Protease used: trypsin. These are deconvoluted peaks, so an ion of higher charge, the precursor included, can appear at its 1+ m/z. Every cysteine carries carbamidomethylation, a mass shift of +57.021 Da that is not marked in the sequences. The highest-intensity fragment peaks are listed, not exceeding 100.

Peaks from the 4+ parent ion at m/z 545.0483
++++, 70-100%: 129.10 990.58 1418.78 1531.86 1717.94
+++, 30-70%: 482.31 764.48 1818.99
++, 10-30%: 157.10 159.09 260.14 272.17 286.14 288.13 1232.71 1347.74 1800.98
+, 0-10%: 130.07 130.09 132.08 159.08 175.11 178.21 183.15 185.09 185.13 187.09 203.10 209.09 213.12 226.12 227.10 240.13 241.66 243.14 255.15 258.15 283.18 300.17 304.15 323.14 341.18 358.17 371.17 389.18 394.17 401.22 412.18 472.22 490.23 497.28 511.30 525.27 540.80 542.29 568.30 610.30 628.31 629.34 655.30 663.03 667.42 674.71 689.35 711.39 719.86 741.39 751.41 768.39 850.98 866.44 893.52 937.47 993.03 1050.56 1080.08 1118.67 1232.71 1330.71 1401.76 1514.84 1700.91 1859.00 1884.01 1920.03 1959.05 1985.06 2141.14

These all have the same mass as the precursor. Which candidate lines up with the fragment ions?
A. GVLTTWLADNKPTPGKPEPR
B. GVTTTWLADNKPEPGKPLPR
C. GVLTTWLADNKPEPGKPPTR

Answer: B
b and y ions matched to peaks: 3 for A, 18 for B and 1 for C.

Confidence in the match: 99%
Ion assignments: y2+ (272.17) | y4+ (482.31) | y4++ (241.66) | y6+ (667.42) | y7+ (764.48) | y8+ (893.52) | y9+ (990.58) | y10+ (1118.67) | y11+ (1232.71) | y12+ (1347.74) | y13+ (1418.78) | y14+ (1531.86) | y14+++ (511.30) | y15+ (1717.94) | y16+ (1818.99) | y17+ (1920.03) | b2+ (157.10) | b3+ (258.15) | y2-NH3+ (255.15) | y12-NH3+ (1330.71) | y13-NH3+ (1401.76) | y14-NH3+ (1514.84) | y15-NH3+ (1700.91) | y16-H2O+ (1800.98) | b3-H2O+ (240.13) | b4-H2O+ (341.18) | b6-H2O+ (628.31) | b7-H2O+ (741.39) | b19-H2O+ (1985.06) | b19-H2O++ (993.03) | a2+ (129.10) | int TT-CO (175.11) | int TT-H2O (185.09) | int LA (185.13) | int TT (203.10) | int PE-H2O (209.09) | int PE (227.10) | int NK (243.14) | int TW-CO (260.14) | int PGK (283.18) | int TTT-H2O (286.14) | int TW (288.13) | int WL (300.17) | int TTT (304.15) | int DNK (358.17) | int TTW (389.18) | int TWL (401.22) | int TTTW (490.23) | imm. W (159.09)